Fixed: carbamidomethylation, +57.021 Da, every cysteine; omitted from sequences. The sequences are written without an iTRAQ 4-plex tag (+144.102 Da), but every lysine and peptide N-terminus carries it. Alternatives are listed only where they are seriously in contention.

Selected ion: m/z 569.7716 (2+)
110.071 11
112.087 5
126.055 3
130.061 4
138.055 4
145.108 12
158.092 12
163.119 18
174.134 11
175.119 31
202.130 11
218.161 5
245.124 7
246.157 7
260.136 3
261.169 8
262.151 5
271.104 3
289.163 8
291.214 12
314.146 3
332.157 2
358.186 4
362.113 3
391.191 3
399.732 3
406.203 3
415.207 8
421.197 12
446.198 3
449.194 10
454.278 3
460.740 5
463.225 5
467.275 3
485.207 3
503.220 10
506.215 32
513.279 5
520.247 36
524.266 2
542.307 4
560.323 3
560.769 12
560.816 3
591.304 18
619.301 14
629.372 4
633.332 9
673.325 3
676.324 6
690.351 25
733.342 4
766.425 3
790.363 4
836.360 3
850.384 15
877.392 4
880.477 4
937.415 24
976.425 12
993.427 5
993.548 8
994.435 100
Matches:
* GSCGIGGGSSR - 0.99
Elemental formula: C40[13C]3H75N16[15N]O17S
Calculated mass: 1137.5319 Da
Precursor mass error: -2.8 ppm
Cleavages seen: 10 of 10
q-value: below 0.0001
Observed mass: 1137.529 Da
Order not fixed by the main ion series: none
Peak annotations: immonium R-NH3 112.087 | tag ion 145.108 | y(1)-NH3 158.092 | a(1) 174.134 | y(1) 175.119 | b(1) 202.130 | y(2)-NH3 245.124 | a(2) 261.169 | y(2) 262.151 | b(2) 289.163 | y(3)-NH3 332.157 | y(4) 406.203 | a(3) 421.197 | y(5)-NH3 446.198 | b(3) 449.194 | y(5) 463.225 | y(6)-NH3 503.220 | b(4) 506.215 | y(6) 520.247 | prec-H2O++ 560.769 | a(5) 591.304 | b(5) 619.301 | y(7) 633.332 | y(8)-NH3 673.325 | b(6) 676.324 | y(8) 690.351 | b(7) 733.342 | b(8) 790.363 | y(9) 850.384 | b(9) 877.392 | y(10) 937.415

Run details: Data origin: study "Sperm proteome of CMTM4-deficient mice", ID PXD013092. The biological source of the sample is Mus musculus. Experimental condition: material: sperm; itraq mix: Cmtm4 knockout and wild type. Protease for the digest: trypsin. The instrument in this experiment was Q Exactive.